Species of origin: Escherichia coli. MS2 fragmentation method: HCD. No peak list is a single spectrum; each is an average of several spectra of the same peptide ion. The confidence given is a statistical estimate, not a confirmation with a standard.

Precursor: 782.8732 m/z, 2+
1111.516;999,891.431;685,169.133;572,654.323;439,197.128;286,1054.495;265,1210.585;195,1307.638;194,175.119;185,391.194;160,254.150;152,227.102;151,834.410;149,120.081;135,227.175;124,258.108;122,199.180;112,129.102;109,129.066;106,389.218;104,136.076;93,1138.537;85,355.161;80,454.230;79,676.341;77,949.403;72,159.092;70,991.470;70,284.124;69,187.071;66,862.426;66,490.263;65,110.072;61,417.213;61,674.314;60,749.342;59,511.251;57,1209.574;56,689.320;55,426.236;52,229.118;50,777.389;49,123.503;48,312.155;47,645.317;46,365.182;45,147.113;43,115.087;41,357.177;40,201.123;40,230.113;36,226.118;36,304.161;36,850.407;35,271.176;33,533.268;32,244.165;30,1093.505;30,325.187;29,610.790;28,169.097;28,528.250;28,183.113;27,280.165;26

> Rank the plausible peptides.
AGEPVGYGGTWVSER (confidence 99%)

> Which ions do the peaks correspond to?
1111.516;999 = y10,891.431;685 = y8,169.133;572 = internal PV-CO,654.323;439 = y12++,197.128;286 = internal PV,1054.495;265 = y9,1210.585;195 = y11,1307.638;194 = y12,175.119;185 = y1,391.194;160 = y3,254.150;152 = internal PVG,227.102;151 = internal EP,834.410;149 = y7,120.081;135 = none,227.175;124 = none,258.108;122 = b3,199.180;112 = none,129.102;109 = none,129.066;106 = b2,389.218;104 = none,136.076;93 = imm(Y),1138.537;85 = none,355.161;80 = b4,454.230;79 = b5,676.341;77 = y5,949.403;72 = none,159.092;70 = imm(W),991.470;70 = none,284.124;69 = internal GEP,187.071;66 = internal GE,862.426;66 = none,490.263;65 = y4,110.072;61 = none,417.213;61 = internal PVGY,674.314;60 = b7,749.342;59 = none,511.251;57 = b6,1209.574;56 = none,689.320;55 = none,426.236;52 = a5,229.118;50 = none,777.389;49 = y6,123.503;48 = none,312.155;47 = none,645.317;46 = y12-H2O++,365.182;45 = none,147.113;43 = none,115.087;41 = none,357.177;40 = none,201.123;40 = none,230.113;36 = a3,226.118;36 = none,304.161;36 = y2,850.407;35 = none,271.176;33 = none,533.268;32 = none,244.165;30 = none,1093.505;30 = y10-H2O,325.187;29 = none,610.790;28 = none,169.097;28 = none,528.250;28 = none,183.113;27 = none,280.165;26 = none

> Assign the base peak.
Assignment for m/z 1111.516: y10, i.e. the last 10 residues (GYGGTWVSER), charge 1+.

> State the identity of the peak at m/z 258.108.
That peak, m/z 258.108, is b3: the first 3 residues (AGE), charge 1+.

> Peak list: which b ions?
b2, b3, b4, b5, b6 and b7.

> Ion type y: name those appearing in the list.
y1, y2, y3, y4, y5, y6, y7, y8, y9, y10, y11 and y12.